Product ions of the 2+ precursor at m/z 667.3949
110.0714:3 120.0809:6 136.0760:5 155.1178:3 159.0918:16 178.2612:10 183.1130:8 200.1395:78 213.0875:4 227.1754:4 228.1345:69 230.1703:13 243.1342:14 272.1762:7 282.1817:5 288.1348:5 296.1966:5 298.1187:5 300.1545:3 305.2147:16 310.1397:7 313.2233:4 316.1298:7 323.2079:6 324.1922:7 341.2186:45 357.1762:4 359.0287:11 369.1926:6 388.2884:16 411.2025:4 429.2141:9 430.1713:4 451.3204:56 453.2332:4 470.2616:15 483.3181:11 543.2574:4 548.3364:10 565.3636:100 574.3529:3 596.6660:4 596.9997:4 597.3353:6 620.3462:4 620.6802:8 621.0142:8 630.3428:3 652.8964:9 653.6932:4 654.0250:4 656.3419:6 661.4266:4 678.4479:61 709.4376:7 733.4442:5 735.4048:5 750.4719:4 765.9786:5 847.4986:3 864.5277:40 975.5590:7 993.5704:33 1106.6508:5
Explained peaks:
- y1, 451.3204
- y2, 565.3636
- y3, 678.4479
- y4, 864.5277
- y5, 993.5704
- y6, 1106.6508
- b2, 228.1345
- b3, 341.2186
- b4, 470.2616
- b5, 656.3419
- y2-NH3, 548.3364
- y3-NH3, 661.4266
- y4-NH3, 847.4986
- y5-H2O, 975.5590
- b3-H2O, 323.2079
- b3-NH3, 324.1922
- b4-NH3, 453.2332
- a2, 200.1395
- a3, 313.2233
- int. LI, 227.1754
- int. IE, 243.1342
- int. EW-CO, 288.1348
- int. EW-H2O, 298.1187
- int. EW, 316.1298
- int. IEW-H2O, 411.2025
- int. IEW, 429.2141
- int. EWLN, 543.2574
- imm W, 159.0918
- whole tag, 305.2147
Potential peptides:
1. NLIEWLNK[TMTpro] - firm, 99%
Chemical formula: C56[13C]7H101N13[15N]2O16
Monoisotopic mass: 1332.7726 Da
Error: +2.0 ppm
Share of listed intensity explained: 75%
Bond coverage: 6 of 7
From protein: Carboxymethylenebutenolidase homolog (Cmbl, Q8R1G2)
Residues: 236-243
Protein's organism: Mus musculus
Order not shown by the fragments: N1-L2

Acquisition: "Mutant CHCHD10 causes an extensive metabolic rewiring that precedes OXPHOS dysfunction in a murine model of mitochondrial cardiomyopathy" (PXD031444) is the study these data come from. The biological source of the sample is Mus musculus. Sample conditions: material: heart. Proteins were subjected to digestion with trypsin. Tandem mass spectra were obtained on Orbitrap Fusion Lumos by means of HCD fragmentation.